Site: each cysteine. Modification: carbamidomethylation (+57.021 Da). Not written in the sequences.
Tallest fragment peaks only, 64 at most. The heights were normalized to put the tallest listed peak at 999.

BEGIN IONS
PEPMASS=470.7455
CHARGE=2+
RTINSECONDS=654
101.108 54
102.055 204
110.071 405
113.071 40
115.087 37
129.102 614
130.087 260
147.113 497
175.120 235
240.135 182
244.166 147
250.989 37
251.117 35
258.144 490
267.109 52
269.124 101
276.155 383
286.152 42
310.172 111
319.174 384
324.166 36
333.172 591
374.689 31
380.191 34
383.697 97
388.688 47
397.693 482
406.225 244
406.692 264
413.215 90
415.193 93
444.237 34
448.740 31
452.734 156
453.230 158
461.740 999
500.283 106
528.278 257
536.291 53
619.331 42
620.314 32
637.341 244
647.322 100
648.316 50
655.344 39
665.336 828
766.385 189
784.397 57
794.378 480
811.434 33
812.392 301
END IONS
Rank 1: ERELHEK - 0.99
Molecular formula: C39H65N13O14 | Calculated monoisotopic mass: 939.4774 Da | Matched intensity: 77% | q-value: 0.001 | Measured neutral mass: 939.476 Da | Stretches of unproven order: none
Peaks accounted for:
precursor-H2O²⁺ 461.740
b5 665.336
y1-H2O 129.102
b5²⁺ 333.172
y1 147.113
y2-H2O 258.144
b6²⁺ 397.693
b6 794.378
imm. H 110.071
y2 276.155
y1-NH3 130.087
b4 528.278
y6²⁺ 406.225
a5 637.341
a1 102.055
a6 766.385
a4 500.283
b2-NH3 269.124
b5-H2O 647.322
b3 415.193
y3 413.215
imm. K 101.108
internal RELH 536.291
internal HE 267.109
b5-NH3 648.316
b6-H2O²⁺ 388.688
b2 286.152
y5 655.344
b5-H2O²⁺ 324.166
internal ELH 380.191
y6 811.434

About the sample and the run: Sample: Mus musculus. The study looked for proteins secreted by brown adipocytes that could drive browning of white fat. Serum-free conditioned medium from differentiated immortalized mouse brown adipocytes was concentrated and profiled by gel-based LC-MS/MS proteomics to catalogue secreted proteins. Experimental condition: strain: immortalized brown preadipocytes; material: conditioned medium of differentiated brown adipocytes; medium: serum-free medium, 24 h; extract: 3-kDa concentrated secreted proteins, in-gel tryptic digest. Enzyme used for proteolysis: trypsin. The data come from Q Exactive.